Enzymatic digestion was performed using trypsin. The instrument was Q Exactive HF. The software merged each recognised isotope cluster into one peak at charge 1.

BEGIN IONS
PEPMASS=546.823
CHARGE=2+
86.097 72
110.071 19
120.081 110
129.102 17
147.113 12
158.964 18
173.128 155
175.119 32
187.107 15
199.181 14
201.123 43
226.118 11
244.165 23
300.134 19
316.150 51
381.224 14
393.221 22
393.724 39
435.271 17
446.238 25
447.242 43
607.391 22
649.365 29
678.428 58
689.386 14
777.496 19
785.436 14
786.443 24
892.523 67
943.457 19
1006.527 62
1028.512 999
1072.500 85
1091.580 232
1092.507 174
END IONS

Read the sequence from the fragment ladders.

Precursor m/z = 546.823, charge = 2+, neutral mass = 1091.631 Da.

y-ion ladder, read starting at the C-terminus, from H2O plus a proton (19.018):
y1 147.113: +128.095 = K
y2 244.165: +97.052 = P
y3 381.224: +137.059 = H
y5 607.391: +226.167 = perhaps L/I + L/I
y6 678.428: +71.037 = A
y7 777.496: +99.068 = V
y8 892.523: +115.027 = D
Whole peptide (MH+) minus the last y ion: 200.12 = a gap (could be L/I + S, or T + V, in either order)

b series, read from the N-terminus, starting from a proton (1.007):
b2 201.123: +200.116 = a gap (could be L/I + S, or T + V, in either order)
b3 316.150: +115.027 = D

Result: [gap 200.116]DVA[gap 226.167]HPK, incomplete where a mass is shown.

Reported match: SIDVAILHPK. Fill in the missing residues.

The gap of 200.116 is SI, calculated 200.116.
The gap of 226.167 is IL, calculated 226.168.
Calculated mass 1091.634 Da; observed 1091.631 Da.

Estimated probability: 99%
Interpreted peaks:
m/z 173.128: a_2
m/z 86.097: imm L/I
m/z 892.523: y_8
m/z 678.428: y_6
m/z 316.150: b_3
m/z 201.123: b_2
m/z 244.165: y_2
m/z 607.391: y_5
m/z 110.071: imm H
m/z 777.496: y_7
m/z 129.102: y_1-H2O
m/z 435.271: internal-AILH
m/z 381.224: y_3
m/z 147.113: y_1